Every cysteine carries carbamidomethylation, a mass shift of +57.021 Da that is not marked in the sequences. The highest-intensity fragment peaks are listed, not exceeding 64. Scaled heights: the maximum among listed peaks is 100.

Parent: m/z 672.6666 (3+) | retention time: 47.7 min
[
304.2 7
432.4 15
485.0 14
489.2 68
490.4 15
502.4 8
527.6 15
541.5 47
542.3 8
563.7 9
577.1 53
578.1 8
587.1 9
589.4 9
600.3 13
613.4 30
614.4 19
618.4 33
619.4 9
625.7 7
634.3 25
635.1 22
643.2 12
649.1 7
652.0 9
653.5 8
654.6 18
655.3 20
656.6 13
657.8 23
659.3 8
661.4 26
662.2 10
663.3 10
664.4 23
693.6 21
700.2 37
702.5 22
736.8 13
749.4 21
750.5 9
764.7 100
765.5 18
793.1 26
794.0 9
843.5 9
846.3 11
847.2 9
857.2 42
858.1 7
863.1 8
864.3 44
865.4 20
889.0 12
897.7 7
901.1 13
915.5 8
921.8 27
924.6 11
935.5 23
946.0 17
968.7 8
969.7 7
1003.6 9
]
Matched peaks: 304.2 -> y2; 485.0 -> b8^2; 489.2 -> y4; 490.4 -> y4 isotope; 541.5 -> b9^2; 577.1 -> b10^2; 589.4 -> y10^2; 600.3 -> y5-H2O; 613.4 -> b5; 618.4 -> y5; 619.4 -> y5 isotope; 700.2 -> b12^2; 702.5 -> y12^2; 749.4 -> y6; 750.5 -> y6 isotope; 764.7 -> b13^2; 793.1 -> b14^2; 857.2 -> b15^2; 864.3 -> y7; 865.4 -> y7 isotope; 935.5 -> y8; 968.7 -> b8
Shortlist:
#1 VRPFIPEELADMEGQER: 0.99
Chemical formula: C87H138N24O29S | Calculated mass: 2014.9782 Da | Precursor error: -0.1 ppm | Share of listed intensity explained: 54% | Organism: Trypanosoma brucei | Observed mass: 2014.978 Da | Stretches of unproven order: V1-I5, P6-E7, E16-R17

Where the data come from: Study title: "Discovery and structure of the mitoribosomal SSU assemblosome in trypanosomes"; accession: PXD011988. Taxon: Trypanosoma brucei brucei TREU927. Sample details: strain: TREU927; material: affinity-purified mitoribosomal small subunit assembly intermediate. The sample was digested using trypsin. MS used: LTQ Orbitrap Elite. Fragment tolerance: 0.5 m/z.